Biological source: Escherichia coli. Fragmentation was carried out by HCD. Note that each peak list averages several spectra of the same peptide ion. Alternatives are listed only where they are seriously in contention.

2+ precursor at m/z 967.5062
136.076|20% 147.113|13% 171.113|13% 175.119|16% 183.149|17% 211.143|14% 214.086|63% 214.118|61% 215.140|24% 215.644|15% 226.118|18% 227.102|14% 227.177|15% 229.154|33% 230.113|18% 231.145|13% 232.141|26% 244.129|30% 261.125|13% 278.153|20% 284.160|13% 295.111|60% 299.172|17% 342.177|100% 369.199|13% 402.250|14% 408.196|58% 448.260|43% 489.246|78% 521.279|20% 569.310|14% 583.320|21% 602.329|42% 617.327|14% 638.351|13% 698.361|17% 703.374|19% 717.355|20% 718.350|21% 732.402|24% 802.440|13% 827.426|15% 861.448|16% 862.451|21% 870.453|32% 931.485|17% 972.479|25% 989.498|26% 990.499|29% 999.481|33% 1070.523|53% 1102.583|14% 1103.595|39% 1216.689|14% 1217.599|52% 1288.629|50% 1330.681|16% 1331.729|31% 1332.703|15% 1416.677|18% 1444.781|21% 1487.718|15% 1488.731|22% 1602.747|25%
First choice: GLQF(+44.99)LDLIQEGNIGLMK
Posterior probability: 90%
Mods: nitration on F4
Monoisotopic mass: 1932.9979 Da
Bond coverage: 10 of 16
Protein match: RNA polymerase sigma factor RpoD (rpoD, P00579)
Protein positions: 398-414
Order not fixed by the main ion series: G1-L2, F4-L5, D6-L7, G11-I13, G14-L15
Matched peaks: y4 at 448.260, y9+i at 990.499, y9 at 989.498, y9-NH3 at 972.479, y7 at 732.402, y2 at 278.153, b3 at 299.172, y12 at 1330.681, y8 at 861.448, y10 at 1102.583, b2 at 171.113, y2-NH3 at 261.125, y1 at 147.113